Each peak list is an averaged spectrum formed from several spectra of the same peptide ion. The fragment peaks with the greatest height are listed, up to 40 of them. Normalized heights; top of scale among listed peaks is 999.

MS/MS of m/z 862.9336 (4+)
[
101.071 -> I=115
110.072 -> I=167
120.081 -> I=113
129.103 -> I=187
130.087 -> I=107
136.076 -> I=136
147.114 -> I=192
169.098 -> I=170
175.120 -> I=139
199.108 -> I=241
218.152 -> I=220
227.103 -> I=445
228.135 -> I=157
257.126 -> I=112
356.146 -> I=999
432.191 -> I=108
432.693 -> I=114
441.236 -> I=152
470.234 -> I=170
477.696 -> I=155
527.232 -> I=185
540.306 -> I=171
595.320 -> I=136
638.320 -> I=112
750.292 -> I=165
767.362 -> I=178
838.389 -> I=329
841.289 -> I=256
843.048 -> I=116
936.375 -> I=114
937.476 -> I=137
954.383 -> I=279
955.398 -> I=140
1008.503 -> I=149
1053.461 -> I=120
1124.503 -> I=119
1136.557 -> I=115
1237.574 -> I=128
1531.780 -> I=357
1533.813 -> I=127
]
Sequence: M[+15.9949]TGGGFGGC[+57.0215]IVALIPEELVPAVQQAVAEQYEAK, probable
Mods: oxidation on M1 and carbamidomethylation on C9; Monoisotopic mass: 3447.7054 Da; Explained intensity: 77%; Bonds covered: 14 of 32; Source protein: Galactokinase (galK, P0A6T3); Organism: Escherichia coli; Order not shown by the fragments: M1-C9, I14-V19, P20-Q23, Q29-E31
Assignments: 101.071 -> immonium Q, 120.081 -> immonium F, 129.103 -> y1-H2O, 130.087 -> y1-NH3, 136.076 -> immonium Y, 147.114 -> y1, 169.098 -> internal-PA, 199.108 -> internal-PE-CO, 218.152 -> y2, 227.103 -> internal-PE, 228.135 -> internal-VQ, 257.126 -> internal-QQ, 356.146 -> internal-PEE, 595.320 -> internal-PAVQQA, 638.320 -> y5, 767.362 -> y6, 838.389 -> y7, 841.289 -> b9, 936.375 -> b10-H2O, 937.476 -> y8, 954.383 -> b10, 955.398 -> b10 isotope, 1008.503 -> y9, 1053.461 -> b11, 1124.503 -> b12, 1136.557 -> y10, 1237.574 -> b13, 1531.780 -> y14

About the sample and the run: Sample source (organism): Escherichia coli. Precursor fragmentation: HCD.